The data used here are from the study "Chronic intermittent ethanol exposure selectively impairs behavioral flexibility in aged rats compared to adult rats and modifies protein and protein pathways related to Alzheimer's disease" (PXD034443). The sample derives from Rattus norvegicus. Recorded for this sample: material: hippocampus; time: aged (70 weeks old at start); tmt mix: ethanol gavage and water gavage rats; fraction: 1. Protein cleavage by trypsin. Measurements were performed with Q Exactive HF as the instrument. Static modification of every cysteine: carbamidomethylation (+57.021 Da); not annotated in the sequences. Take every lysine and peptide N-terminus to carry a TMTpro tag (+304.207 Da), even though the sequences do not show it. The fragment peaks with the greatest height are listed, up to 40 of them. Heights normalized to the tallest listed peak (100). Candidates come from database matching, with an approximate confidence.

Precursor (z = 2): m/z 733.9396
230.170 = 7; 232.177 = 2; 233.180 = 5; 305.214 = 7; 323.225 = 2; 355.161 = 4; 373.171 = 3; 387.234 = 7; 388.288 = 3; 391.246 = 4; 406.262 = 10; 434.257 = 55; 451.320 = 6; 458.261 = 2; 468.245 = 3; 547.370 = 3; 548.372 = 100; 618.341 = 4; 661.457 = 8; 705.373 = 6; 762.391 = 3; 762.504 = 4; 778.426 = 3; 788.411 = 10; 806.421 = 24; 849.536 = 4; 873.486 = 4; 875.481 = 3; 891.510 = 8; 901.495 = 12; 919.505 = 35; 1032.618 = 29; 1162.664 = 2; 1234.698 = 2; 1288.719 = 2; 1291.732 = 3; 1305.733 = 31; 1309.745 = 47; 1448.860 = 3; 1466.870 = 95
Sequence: EPSSTIPK, 0.99
Formula: C53[13C]14H113N11[15N]4O20
Calculated monoisotopic mass: 1465.8637 Da
Precursor mass error: +0.6 ppm
Intensity explained: 69%
Measured neutral mass: 1465.865 Da
Stretches of unproven order: P2-S3
Matched peaks:
* 305.214 = whole tag
* 373.171 = internal PSST
* 406.262 = a_1
* 434.257 = b_1
* 451.320 = y_1
* 548.372 = y_2
* 618.341 = b_3
* 661.457 = y_3
* 705.373 = b_4
* 762.504 = y_4
* 778.426 = a_5
* 788.411 = b_5-H2O
* 806.421 = b_5
* 849.536 = y_5
* 891.510 = a_6
* 901.495 = b_6-H2O
* 919.505 = b_6
* 1466.870 = precursor